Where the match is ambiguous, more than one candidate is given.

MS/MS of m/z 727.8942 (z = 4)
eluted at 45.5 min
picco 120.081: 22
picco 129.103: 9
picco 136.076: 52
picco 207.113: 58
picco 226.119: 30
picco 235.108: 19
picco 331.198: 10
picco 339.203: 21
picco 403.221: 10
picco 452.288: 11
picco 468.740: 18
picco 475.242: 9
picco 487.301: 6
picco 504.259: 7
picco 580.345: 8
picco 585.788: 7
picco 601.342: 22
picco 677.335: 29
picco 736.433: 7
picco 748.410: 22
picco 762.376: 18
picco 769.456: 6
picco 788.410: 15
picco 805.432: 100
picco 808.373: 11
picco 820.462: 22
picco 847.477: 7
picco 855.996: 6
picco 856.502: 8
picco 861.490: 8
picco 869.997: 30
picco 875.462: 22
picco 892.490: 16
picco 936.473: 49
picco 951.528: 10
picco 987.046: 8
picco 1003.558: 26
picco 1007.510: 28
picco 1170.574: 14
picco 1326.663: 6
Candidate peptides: {"SFEELRLKPQLLQGVYAMGFNRPSK": "99%"}
Calculated monoisotopic mass: 2907.5429 Da | Precursor error: +1.6 ppm | Intensity explained: 89% | Bonds covered: 14 of 24
Fragment ions: 120.081 = imm(F) | 129.103 = y1-H2O+ | 136.076 = imm(Y) | 207.113 = a2+ | 226.119 = int(PQ) | 235.108 = b2+ | 331.198 = y3+ | 339.203 = int(PQL) | 403.221 = y7++ | 452.288 = int(PQLL) | 468.740 = y8++ | 475.242 = int(GFNR) | 487.301 = y4+ | 504.259 = y9++ | 580.345 = int(PQLLQ) | 585.788 = y10++ | 601.342 = y5+ | 748.410 = y6+ | 762.376 = b6+ | 788.410 = y7-NH3+ | 805.432 = y7+ | 820.462 = b14++ | 861.490 = b15-NH3++ | 869.997 = b15++ | 875.462 = b7+ | 936.473 = y8+ | 951.528 = b16++ | 987.046 = b17++ | 1003.558 = b8+ | 1007.510 = y9+ | 1170.574 = y10+ | 1326.663 = y12+

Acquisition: The specimen is from Homo sapiens. Peptides were generated by digestion with trypsin. Note that fragmentation was by HCD.